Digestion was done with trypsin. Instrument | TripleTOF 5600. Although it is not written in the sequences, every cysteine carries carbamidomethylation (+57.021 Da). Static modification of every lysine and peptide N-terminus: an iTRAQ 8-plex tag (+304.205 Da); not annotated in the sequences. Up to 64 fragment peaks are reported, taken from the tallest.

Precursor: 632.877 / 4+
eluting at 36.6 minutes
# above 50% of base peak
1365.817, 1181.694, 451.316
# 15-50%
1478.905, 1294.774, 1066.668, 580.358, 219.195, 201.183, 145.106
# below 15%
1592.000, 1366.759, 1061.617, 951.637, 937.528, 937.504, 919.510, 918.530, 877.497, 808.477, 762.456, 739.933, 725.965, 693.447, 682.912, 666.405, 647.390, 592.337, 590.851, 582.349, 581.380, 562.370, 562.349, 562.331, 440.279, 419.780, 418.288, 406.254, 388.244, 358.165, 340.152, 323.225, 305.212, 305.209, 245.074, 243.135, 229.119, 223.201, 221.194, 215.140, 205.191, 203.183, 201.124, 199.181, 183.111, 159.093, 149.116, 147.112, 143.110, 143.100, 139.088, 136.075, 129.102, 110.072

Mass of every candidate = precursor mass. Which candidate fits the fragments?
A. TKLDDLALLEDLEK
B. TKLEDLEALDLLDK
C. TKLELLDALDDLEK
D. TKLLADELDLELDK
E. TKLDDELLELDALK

Candidate A, TKLDDLALLEDLEK. Matched b and y ions per candidate: 16 for A, 4 for B, 8 for C, 5 for D and 6 for E.

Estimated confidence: confident, 99%
What each peak is: LD-CO internal 201.124, LE-CO internal 215.140, LD internal 229.119, LE internal 243.135, ED internal 245.074, intact tag 305.212, b1+ 406.254, b2++ 419.780, y1+ 451.316, y2-H2O+ 562.349, y2+ 580.358, y7++ 582.349, y3+ 693.447, y4+ 808.477, b11++ 918.530, y5-H2O+ 919.510, y5+ 937.504, b3+ 951.637, b4+ 1066.668, b5+ 1181.694, b6+ 1294.774, b7+ 1365.817, b8+ 1478.905, b9+ 1592.000